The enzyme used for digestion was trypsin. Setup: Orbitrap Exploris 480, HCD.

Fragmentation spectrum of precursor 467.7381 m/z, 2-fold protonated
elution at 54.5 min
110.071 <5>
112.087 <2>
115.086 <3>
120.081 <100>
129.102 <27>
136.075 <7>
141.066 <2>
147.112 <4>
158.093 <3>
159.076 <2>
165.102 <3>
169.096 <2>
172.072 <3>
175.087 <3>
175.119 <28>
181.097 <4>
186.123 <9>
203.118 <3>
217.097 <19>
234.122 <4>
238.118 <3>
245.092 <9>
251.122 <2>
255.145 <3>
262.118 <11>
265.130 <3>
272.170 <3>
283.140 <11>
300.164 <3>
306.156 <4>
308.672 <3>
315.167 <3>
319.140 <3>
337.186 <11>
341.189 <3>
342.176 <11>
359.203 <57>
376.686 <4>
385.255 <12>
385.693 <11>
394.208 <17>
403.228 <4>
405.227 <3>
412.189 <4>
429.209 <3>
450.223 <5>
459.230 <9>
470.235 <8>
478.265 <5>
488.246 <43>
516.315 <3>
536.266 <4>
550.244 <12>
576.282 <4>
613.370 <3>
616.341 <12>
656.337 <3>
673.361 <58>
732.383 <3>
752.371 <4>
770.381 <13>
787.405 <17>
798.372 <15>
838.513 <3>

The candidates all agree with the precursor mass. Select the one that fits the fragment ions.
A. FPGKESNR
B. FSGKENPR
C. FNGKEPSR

Answer: C, FNGKEPSR.

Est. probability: 99%
Identified fragments: imm(R-NH3) = 112.087 | imm(F) = 120.081 | y1-NH3 = 158.093 | int NG = 172.072 | y1 = 175.119 | int GK = 186.123 | a2 = 234.122 | b2-NH3 = 245.092 | b2 = 262.118 | y5-NH3 2+ = 300.164 | y5 2+ = 308.672 | int GKE = 315.167 | b3 = 319.140 | y6 2+ = 337.186 | y3-H2O = 341.189 | y3-NH3 = 342.176 | y3 = 359.203 | y7-NH3 2+ = 385.693 | y7 2+ = 394.208 | int NGKE = 429.209 | precursor-NH3 2+ = 459.230 | y4-H2O = 470.235 | y4 = 488.246 | b5 = 576.282 | y5 = 616.341 | y6-NH3 = 656.337 | y6 = 673.361 | y7-NH3 = 770.381 | y7 = 787.405